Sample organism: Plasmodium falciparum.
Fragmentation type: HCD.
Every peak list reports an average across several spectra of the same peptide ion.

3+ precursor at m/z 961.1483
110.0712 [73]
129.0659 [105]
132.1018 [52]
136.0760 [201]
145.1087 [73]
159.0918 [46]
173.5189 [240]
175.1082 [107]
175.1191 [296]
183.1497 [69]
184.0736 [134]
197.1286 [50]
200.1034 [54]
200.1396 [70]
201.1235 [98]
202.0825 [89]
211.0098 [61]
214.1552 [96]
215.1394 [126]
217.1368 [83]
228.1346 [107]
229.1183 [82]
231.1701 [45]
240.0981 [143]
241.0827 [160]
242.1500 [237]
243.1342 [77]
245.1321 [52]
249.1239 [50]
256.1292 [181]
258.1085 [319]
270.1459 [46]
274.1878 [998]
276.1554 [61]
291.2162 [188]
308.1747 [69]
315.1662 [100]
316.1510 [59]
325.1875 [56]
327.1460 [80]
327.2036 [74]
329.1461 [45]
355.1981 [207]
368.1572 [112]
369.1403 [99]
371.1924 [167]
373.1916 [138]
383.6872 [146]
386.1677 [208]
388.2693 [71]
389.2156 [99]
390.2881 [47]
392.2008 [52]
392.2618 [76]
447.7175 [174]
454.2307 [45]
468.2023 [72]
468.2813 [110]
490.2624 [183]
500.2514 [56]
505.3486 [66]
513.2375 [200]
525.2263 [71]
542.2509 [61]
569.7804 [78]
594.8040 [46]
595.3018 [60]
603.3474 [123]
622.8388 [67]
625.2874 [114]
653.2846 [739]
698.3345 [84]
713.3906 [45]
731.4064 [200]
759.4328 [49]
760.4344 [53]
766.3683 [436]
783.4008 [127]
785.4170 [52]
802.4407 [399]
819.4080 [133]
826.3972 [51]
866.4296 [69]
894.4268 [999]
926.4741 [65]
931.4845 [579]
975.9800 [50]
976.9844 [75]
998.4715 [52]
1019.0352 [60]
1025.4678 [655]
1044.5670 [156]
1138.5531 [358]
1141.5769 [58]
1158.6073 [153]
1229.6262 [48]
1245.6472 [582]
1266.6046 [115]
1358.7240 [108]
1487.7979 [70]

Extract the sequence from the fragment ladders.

For precursor m/z 961.1483 and charge 3+: neutral mass 2880.423 Da.

y series, C-terminal residue first, counted from water plus a proton (19.018):
y1 175.1191: +156.1013 = R
y2 274.1878: +99.0687 = V
y3 389.2156: +115.0278 = D
y4 490.2624: +101.0468 = T
y5 603.3474: +113.0850 = L/I
y6 731.4064: +128.0590 = Q
y7 802.4407: +71.0343 = A
y8 931.4845: +129.0438 = E
y9 1044.5670: +113.0825 = L/I
y10 1158.6073: +114.0403 = N
y11 1245.6472: +87.0399 = S
y12 1358.7240: +113.0768 = L/I
From: last y ion; to: whole peptide (MH+); difference: 1522.71 = a gap, left open

The b ladder begins at 1.007 (a proton) and is read from the N-terminus:
b1 308.1747: +307.1674 = Y with the terminal +144.10
b? 468.2023: +160.0276 = perhaps C + G (order unknown)
b? 525.2263: +57.0240 = G
b? 653.2846: +128.0583 = Q
b? 766.3683: +113.0837 = L/I
b? 894.4268: +128.0585 = Q
b? 1025.4678: +131.0410 = M
b? 1138.5531: +113.0853 = L/I
b? 1266.6046: +128.0515 = Q

Joining the ladders at b 1266.6046 and y 1358.7240: 257.11 = perhaps A + W, or E + Q (order unknown)

The steps fix (itraq4)-Y<gap 160.0276>GQLQMLQ<gap 257.11>LSNLEAQLTDVR, where a mass stands for residues that they leave open. L = Leu or Ile.

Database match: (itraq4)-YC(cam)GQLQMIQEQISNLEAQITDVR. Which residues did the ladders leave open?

Gap 160.0276 -> C(cam) (160.031)
Gap 257.11 -> EQ (257.101)
The whole peptide comes to 2880.423 Da, against 2880.423 measured.

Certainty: near certain
Peaks accounted for:
* 894.4268 = b6
* 274.1878 = y2
* 653.2846 = b4
* 1025.4678 = b7
* 1245.6472 = y11
* 931.4845 = y8
* 766.3683 = b5
* 802.4407 = y7
* 1138.5531 = b8
* 258.1085 = int QE
* 175.1191 = y1
* 242.1500 = int QL
* 386.1677 = int QEQ
* 136.0760 = Y immonium
* 731.4064 = y6
* 490.2624 = y4
* 371.1924 = int IQE
* 1044.5670 = y9
* 1158.6073 = y10
* 240.0981 = int QE-H2O
* 373.1916 = int LQM
* 184.0736 = int SN-H2O
* 215.1394 = int IT
* 603.3474 = y5
* 1266.6046 = b9
* 625.2874 = a4
* 368.1572 = int QEQ-H2O
* 1358.7240 = y12
* 228.1346 = int NL
* 315.1662 = int ISN
* 389.2156 = y3
* 201.1235 = int IS
* 214.1552 = int QL-CO
* 202.0825 = int SN
* 217.1368 = int MI-CO
* 243.1342 = int LE
* 145.1087 = whole tag
* 468.2023 = b2
* 525.2263 = b3
* 200.1396 = int NL-CO
* 866.4296 = a6
* 308.1747 = b1
* 316.1510 = int TDV
* 1141.5769 = y10-NH3
* 200.1034 = int AQ
* 785.4170 = y7-NH3
* 245.1321 = int MI
* 197.1286 = int IT-H2O
* 713.3906 = y6-H2O
* 329.1461 = int EAQ